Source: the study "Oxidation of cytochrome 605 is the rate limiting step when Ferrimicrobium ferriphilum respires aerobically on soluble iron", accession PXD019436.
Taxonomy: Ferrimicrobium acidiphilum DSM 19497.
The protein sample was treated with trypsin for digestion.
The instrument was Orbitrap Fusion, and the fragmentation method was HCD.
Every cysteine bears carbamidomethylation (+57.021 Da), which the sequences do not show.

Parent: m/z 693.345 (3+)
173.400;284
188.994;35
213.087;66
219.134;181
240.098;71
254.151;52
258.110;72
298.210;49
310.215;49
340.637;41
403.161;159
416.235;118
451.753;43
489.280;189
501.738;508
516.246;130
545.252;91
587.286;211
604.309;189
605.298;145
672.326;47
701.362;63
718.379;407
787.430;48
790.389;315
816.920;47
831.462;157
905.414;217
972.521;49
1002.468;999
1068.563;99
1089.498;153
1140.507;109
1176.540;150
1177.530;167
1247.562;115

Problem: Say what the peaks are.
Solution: 489.280 [y5], 604.309 [y6 +D], 790.389 [y7 +W], 905.414 [y8 +D], 1002.468 [y9 +P], 501.738 [y9 2+], 1089.498 [y10 +S], 545.252 [y10 2+], 1176.540 [y11 +S], 1247.562 [y12 +A], 258.110 [b2 +EQ], 605.298 [b5 +YLA], 718.379 [b6 +I], 831.462 [b7 +L], 672.326 [y13-NH3 2+], 240.098 [b2-H2O], 403.161 [b3-H2O], 516.246 [b4-H2O], 587.286 [b5-H2O], 701.362 [b6-NH3], 972.521 [b9-NH3], 213.087 [int. PD]

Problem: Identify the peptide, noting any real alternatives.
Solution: EQYLAILASSPDWDGSVAR
ID confidence: 99%
Close rivals: none in contention